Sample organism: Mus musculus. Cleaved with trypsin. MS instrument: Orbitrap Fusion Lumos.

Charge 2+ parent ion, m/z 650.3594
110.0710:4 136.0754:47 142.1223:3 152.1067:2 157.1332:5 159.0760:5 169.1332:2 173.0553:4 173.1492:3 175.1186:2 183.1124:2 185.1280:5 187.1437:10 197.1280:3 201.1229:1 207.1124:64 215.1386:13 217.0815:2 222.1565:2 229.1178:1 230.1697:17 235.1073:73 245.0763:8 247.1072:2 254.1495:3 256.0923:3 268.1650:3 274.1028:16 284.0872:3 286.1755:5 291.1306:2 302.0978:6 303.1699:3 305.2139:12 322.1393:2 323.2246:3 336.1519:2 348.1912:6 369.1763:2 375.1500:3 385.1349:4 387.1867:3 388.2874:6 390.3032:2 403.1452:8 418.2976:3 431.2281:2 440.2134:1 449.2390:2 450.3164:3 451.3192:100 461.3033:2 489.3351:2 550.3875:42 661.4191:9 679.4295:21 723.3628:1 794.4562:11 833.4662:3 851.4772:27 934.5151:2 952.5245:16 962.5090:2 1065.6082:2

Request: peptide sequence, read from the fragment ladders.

Since the precursor at m/z 650.3594 has charge 2+, its neutral mass is 1298.704 Da.

Start at 19.018 (water plus a proton) and follow the y series from the C-terminus:
y1 451.3192: +432.3014 = K(+304.21)
y2 550.3875: +99.0683 = V
y3 679.4295: +129.0420 = E
y4 794.4562: +115.0267 = D
y5 851.4772: +57.0210 = G
y6 952.5245: +101.0473 = T
y7 1065.6082: +113.0837 = L/I
Step from the last y ion to MH+: 234.10 = a mass that would fit A + Y, or F + S, or H + P

The b-ion series, read from the N-terminus, with a start of 1.007 (one proton):
b2 235.1073: +234.1000 = a mass that would fit A + Y, or F + S, or H + P
b3 348.1912: +113.0839 = L/I
b4 449.2390: +101.0478 = T

What the steps support is [234.1000]LTGDEVK[TMTpro]; they leave the rest open. Leu and Ile weigh the same, so both are written L.

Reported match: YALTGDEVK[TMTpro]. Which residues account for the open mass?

234.1000 Da is YA, whose residues add up to 234.100.
Peptide mass: 1298.704 Da (calculated).

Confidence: 0.99
Assignments: y1 451.3192 | y2 550.3875 | y3 679.4295 | y4 794.4562 | y5 851.4772 | y6 952.5245 | y7 1065.6082 | b2 235.1073 | b3 348.1912 | b4 449.2390 | y3-H2O 661.4191 | y5-H2O 833.4662 | y6-H2O 934.5151 | b4-H2O 431.2281 | a2 207.1124 | int(AL-CO) 157.1332 | int(TG) 159.0760 | int(GD) 173.0553 | int(AL) 185.1280 | int(LT-CO) 187.1437 | int(LT-H2O) 197.1280 | int(EV-CO) 201.1229 | int(LT) 215.1386 | int(DE-CO) 217.0815 | int(EV) 229.1178 | int(DE) 245.0763 | int(TGD-H2O) 256.0923 | int(ALT-H2O) 268.1650 | int(TGD) 274.1028 | int(GDE-H2O) 284.0872 | int(ALT) 286.1755 | int(GDE) 302.0978 | int(LTGD) 387.1867 | int(TGDE) 403.1452 | Y immonium 136.0754 | tag ion 305.2139